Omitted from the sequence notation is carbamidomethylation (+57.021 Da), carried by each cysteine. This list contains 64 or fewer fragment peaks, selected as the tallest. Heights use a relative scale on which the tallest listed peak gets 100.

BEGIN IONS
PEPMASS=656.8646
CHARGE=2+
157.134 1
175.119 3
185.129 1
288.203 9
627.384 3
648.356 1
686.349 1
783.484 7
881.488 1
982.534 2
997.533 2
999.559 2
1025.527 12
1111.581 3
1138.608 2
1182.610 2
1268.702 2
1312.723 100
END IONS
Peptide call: LAETDRPLEIR (confidence 0.99)
Mods: none | Formula: C56H97N17O19 | Monoisotopic mass: 1311.7147 Da | Share of listed intensity explained: 99% | Cleavages seen: 6 of 10 | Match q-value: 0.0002 | Protein match: Heat shock protein 75 kDa, mitochondrial (LOC113508241, A0A7E5X1F1) | Residues: 127-137
Fragment ions:
a2	157.13
y1	175.12
b2	185.13
y2	288.20
y5	627.38
prec-17^2	648.36
b6	686.35
y6	783.48
y7-17	881.49
y8-17	982.53
a9	997.53
y8	999.56
b9	1025.53
y9-17	1111.58
b10	1138.61
y10-17	1182.61
prec	1312.72

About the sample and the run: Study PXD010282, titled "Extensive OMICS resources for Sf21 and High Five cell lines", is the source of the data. Species listed for the study: Spodoptera frugiperda and Trichoplusia ni. Recorded for this sample: strain: High Five; material: cells; extract: tryptic peptides, high pH reversed-phase prefractionated; method: MaxQuant Andromeda peak list, HCD FTMS. For digestion, trypsin was used. Charge deconvolution was applied to those fragments whose charge was readable.